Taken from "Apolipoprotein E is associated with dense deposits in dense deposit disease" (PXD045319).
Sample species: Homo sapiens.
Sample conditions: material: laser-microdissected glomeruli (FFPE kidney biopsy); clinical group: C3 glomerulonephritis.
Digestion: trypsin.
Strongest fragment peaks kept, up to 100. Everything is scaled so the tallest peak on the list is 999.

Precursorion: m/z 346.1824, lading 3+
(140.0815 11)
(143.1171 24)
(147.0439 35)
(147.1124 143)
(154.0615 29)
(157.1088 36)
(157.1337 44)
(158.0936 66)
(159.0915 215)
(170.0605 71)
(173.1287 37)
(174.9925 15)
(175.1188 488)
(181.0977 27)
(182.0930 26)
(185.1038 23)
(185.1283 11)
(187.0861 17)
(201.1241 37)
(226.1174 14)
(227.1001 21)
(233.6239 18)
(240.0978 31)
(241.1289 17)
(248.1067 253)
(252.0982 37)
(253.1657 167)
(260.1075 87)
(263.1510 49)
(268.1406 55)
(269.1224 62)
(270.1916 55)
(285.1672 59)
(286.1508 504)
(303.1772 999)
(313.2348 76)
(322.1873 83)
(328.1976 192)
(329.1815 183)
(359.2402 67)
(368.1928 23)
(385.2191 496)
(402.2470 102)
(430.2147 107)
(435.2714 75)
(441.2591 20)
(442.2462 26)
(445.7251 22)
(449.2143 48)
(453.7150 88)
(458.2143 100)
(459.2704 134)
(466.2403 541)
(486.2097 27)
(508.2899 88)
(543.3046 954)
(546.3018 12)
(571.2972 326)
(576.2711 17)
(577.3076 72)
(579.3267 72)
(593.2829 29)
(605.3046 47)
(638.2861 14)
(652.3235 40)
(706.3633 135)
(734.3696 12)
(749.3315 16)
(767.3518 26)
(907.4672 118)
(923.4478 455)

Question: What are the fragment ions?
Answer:
* 157.1088 = y1-H2O
* 158.0936 = y1-NH3
* 159.0915 = immonium W
* 175.1188 = y1
* 233.6239 = y3++
* 253.1657 = b2-NH3
* 270.1916 = b2
* 285.1672 = y2-H2O
* 286.1508 = b4++
* 303.1772 = y2
* 368.1928 = b3-NH3
* 385.2191 = b3
* 449.2143 = y3-NH3
* 453.7150 = y6-NH3++
* 458.2143 = internal-RDW
* 466.2403 = y3
* 543.3046 = a4
* 571.2972 = b4
* 652.3235 = y4
* 749.3315 = y5-H2O
* 767.3518 = y5
* 923.4478 = y6

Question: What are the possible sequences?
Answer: IRDWYQR [almost certain, 99%]

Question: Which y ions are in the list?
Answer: y1, y2, y3, y4, y5 and y6.

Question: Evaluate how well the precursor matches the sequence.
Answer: m/z (calc) = 346.1823; error = +0.3 ppm.

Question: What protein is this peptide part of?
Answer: Keratin, type I cytoskeletal 14 (KRT14, P02533), residues 147 to 153 (other genes whose proteins hold it: 2).